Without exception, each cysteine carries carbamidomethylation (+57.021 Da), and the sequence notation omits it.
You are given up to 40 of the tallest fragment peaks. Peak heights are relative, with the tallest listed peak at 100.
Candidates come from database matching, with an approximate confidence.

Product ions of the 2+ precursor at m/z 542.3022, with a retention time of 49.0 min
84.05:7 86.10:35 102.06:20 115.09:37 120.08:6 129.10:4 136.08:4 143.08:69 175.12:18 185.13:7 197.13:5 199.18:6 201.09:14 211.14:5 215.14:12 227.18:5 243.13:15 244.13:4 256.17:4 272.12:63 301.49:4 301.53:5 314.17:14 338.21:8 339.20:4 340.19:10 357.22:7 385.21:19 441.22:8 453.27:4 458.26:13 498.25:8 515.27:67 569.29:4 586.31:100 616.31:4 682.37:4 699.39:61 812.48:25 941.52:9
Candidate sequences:
1. AAELLAGPWR: firm
PTMs: none; Molecular formula: C50H78N14O13; Error: +2.4 ppm; Share of listed intensity explained: 91%; Cleavages seen: 7 of 9; Observed mass: 1082.590 Da; Order taken from the database: P8-W9
Annotation:
- imm E-H2O, 84.05
- imm L/I, 86.10
- imm E, 102.06
- a2+, 115.09
- b2+, 143.08
- y1+, 175.12
- internal LA, 185.13
- internal LL-CO, 199.18
- internal AE, 201.09
- internal EL-CO, 215.14
- internal LL, 227.18
- internal EL, 243.13
- a3+, 244.13
- b3+, 272.12
- internal AEL, 314.17
- internal LAGP, 339.20
- a4+, 357.22
- b4+, 385.21
- y3-NH3+, 441.22
- y3+, 458.26
- y4-NH3+, 498.25
- y4+, 515.27
- y5-NH3+, 569.29
- y5+, 586.31
- y6-NH3+, 682.37
- y6+, 699.39
- y7+, 812.48
- y8+, 941.52

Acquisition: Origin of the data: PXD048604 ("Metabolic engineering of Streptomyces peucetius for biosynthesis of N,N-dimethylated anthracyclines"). In terms of species, the sample is from Streptomyces peucetius subsp. caesius. The protease used was trypsin. Peptides were fragmented with HCD and the spectra were recorded on Q Exactive HF.